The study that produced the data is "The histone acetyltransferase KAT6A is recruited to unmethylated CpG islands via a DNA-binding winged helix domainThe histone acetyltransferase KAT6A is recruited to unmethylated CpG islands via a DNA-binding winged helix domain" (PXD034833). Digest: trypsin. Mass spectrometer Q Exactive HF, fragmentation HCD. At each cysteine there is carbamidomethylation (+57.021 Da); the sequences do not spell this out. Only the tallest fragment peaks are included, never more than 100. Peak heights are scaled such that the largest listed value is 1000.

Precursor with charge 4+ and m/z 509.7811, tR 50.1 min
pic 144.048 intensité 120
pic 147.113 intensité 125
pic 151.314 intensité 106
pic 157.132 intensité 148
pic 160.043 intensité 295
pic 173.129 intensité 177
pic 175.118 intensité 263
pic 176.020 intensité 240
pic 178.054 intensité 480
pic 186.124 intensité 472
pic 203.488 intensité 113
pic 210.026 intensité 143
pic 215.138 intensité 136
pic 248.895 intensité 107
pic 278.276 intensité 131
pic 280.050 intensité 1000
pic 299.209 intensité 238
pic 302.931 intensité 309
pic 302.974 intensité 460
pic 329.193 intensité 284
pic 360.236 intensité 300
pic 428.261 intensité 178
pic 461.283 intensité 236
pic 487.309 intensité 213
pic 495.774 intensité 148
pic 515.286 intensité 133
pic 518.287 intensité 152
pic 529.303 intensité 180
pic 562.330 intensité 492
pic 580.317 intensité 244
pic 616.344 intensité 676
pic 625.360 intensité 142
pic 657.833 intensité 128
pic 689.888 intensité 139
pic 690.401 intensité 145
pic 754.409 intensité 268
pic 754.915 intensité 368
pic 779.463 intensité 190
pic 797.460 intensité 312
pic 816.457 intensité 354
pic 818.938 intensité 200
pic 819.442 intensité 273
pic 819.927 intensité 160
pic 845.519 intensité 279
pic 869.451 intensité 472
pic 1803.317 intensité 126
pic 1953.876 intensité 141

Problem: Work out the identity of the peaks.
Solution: 175.118 is y1, 360.236 is y3, 461.283 is y4, 562.330 is y5, 845.519 is y8, 487.309 is y9^2, 625.360 is y11^2, 689.888 is y12^2, 754.409 is y13^2, 818.938 is y14^2, 869.451 is y15^2, 186.124 is b2, 299.209 is b3, 529.303 is b5, 754.915 is y13^2 isotope, 819.442 is y14^2 isotope

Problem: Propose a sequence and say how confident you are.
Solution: GKITEEEFEKGLLTTGKR
Estimated confidence: 99%
Lower-ranked matches: none
Further peaks fit a co-eluting peptide: LRLQAQSLSTVGPR, charge 3, m/z 509.30; its peaks: 329.193 is y3, 428.261 is y4, 616.344 is y6, 797.460 is b7, 816.457 is y8